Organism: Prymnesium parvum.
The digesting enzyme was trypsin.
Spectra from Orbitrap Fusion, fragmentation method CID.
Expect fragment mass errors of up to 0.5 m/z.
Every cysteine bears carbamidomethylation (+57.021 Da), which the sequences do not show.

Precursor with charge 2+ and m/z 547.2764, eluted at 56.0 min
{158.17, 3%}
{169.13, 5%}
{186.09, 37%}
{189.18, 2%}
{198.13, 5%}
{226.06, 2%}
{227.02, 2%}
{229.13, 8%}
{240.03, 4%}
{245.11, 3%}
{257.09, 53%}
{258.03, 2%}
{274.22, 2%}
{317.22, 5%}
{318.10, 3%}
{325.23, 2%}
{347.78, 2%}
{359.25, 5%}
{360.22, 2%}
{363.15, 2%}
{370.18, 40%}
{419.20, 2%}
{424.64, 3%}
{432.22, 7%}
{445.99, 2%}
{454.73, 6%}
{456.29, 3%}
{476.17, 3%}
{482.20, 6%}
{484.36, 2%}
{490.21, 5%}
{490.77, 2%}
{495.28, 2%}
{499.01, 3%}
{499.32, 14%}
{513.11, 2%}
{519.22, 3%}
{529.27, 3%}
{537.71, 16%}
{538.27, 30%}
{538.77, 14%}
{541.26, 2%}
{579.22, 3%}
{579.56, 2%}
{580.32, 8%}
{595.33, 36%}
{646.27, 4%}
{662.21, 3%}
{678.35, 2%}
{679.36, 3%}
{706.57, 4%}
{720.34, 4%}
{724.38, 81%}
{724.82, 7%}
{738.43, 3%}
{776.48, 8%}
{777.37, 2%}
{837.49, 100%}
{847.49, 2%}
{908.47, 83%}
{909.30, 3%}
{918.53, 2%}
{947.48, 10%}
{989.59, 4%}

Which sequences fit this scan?
1) NAALEYDGIK | high

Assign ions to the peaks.
a2: 158.17
b2-NH3: 169.13
b2: 186.09
a3: 229.13
b3-NH3: 240.03
b3: 257.09
y3: 317.22
b4: 370.18
y7++: 419.20
y4: 432.22
y8++: 454.73
b5-NH3: 482.20
b5: 499.32
p-H2O++: 538.27
y5: 595.33
y6: 724.38
b7: 777.37
y7: 837.49
y8: 908.47
y8 13C: 909.30
b9: 947.48